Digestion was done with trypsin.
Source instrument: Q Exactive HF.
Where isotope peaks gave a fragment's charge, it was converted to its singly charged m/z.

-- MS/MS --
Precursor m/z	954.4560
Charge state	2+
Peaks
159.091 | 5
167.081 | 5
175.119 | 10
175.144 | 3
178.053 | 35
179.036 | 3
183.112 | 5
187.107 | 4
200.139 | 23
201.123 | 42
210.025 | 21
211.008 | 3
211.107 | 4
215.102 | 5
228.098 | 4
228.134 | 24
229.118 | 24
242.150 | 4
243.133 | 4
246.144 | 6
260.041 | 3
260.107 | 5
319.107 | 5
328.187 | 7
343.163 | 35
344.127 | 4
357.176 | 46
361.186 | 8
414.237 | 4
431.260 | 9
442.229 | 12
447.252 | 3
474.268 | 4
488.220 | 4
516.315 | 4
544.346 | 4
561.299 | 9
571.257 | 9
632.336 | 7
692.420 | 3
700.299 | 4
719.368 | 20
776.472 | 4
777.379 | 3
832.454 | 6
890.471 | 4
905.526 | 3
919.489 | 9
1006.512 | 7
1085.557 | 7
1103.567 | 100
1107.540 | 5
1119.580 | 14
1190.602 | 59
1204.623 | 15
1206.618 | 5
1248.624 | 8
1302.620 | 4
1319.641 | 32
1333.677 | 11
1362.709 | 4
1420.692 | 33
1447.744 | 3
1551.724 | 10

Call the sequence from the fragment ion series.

At charge 2+, a precursor m/z of 954.4560 gives a neutral mass of 1906.897 Da.

y ladder, starting at 19.018 for water plus a proton, read from the C-terminus:
y1 175.119: +156.101 = R
y 361.186: +186.067 = possibly W, or A + D, or E + G (order not shown)
y 474.268: +113.082 = L/I
y 561.299: +87.031 = S
y 632.336: +71.037 = A
y 719.368: +87.032 = S
y 832.454: +113.086 = L/I
y 919.489: +87.035 = S
y 1006.512: +87.023 = S
y 1103.567: +97.055 = P
y 1190.602: +87.035 = S
y 1319.641: +129.039 = perhaps E
y 1420.692: +101.051 = T
y 1551.724: +131.032 = M
The gap from the last y ion to the whole peptide (MH+) is 356.18, which corresponds to unidentified residues

In the b series, reading runs from the N-terminus and begins at a proton (1.007):
b2 229.118: +228.111 = possibly D + L/I, or E + V, or M + P (order not shown)
b3 357.176: +128.058 = Q
b4 488.220: +131.044 = M

Combined: [gap 228.111]QMT[gap 129.039]SPSSLSASL[gap 186.067]R. These steps give only the mass of each gap. L is written for L/I.

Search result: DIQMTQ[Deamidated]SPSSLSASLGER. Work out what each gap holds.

DI weighs 228.111, for the gap of 228.111.
Q[Deamidated] weighs 129.043, for the gap of 129.039.
GE weighs 186.064, for the gap of 186.067.
Total: 1906.894 Da calculated, 1906.897 Da from the precursor.

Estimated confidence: 99%
Fragment annotation:
ion	m/z
y1	175.119
y3	361.186
y4	474.268
y5	561.299
y6	632.336
y7	719.368
y8	832.454
y9	919.489
y10	1006.512
y11	1103.567
y12	1190.602
y13	1319.641
y14	1420.692
y15	1551.724
b2	229.118
b3	357.176
b4	488.220
y11-H2O	1085.557
y13-NH3	1302.620
b2-H2O	211.107
b5-H2O	571.257
b6-H2O	700.299
a2	201.123
IQ internal	242.150
QM internal	260.107